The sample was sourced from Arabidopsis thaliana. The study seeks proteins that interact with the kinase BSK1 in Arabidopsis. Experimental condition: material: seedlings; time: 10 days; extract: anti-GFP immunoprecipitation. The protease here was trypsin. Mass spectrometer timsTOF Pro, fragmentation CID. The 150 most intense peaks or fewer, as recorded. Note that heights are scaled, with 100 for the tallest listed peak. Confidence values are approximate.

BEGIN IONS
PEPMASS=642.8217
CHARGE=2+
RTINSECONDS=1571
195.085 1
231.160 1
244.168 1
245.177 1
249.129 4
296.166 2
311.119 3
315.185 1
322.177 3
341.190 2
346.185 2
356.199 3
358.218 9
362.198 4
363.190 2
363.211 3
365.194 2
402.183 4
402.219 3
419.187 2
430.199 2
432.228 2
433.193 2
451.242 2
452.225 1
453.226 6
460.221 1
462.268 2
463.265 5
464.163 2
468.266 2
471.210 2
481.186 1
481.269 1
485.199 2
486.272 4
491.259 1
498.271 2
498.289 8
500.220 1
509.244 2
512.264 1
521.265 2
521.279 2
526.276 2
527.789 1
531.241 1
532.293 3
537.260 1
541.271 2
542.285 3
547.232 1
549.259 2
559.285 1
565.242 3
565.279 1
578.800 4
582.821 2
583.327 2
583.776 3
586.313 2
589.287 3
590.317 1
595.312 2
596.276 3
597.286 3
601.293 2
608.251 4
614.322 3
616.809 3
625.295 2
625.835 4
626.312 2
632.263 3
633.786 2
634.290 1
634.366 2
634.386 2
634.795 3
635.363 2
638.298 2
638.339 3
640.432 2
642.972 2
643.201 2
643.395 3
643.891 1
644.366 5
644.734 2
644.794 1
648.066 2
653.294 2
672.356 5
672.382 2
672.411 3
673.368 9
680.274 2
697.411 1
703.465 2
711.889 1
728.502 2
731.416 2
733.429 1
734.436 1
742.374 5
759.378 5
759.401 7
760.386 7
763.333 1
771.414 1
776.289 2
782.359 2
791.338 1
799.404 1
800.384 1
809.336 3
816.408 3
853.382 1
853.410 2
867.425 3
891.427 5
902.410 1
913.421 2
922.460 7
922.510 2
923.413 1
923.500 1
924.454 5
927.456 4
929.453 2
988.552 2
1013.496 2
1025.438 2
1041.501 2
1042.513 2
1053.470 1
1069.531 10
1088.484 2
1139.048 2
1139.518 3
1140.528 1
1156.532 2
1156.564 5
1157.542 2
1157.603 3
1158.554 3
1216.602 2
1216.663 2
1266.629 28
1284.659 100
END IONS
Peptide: KSFYSWQNPK
Certainty: very likely
Monoisotopic mass: 1283.6299 Da | Error: -0.8 ppm | Backbone bonds with an ion: 8 of 9
Matched peaks:
* 244.168 = y_2
* 341.190 = y_3-NH3
* 346.185 = b_3-NH3
* 358.218 = y_3
* 363.211 = b_3
* 453.226 = y_7-NH3^2
* 468.266 = y_4-H2O
* 486.272 = y_4
* 509.244 = b_4-NH3
* 526.276 = b_4
* 596.276 = b_5-NH3
* 672.356 = y_5
* 742.374 = y_6-NH3
* 759.378 = y_6
* 782.359 = b_6-NH3
* 799.404 = b_6
* 922.460 = y_7
* 927.456 = b_7
* 1013.496 = a_8
* 1041.501 = b_8
* 1069.531 = y_8
* 1139.518 = y_9-NH3
* 1140.528 = y_9-NH3+i
* 1156.532 = y_9
* 1157.542 = y_9+i
* 1284.659 = precursor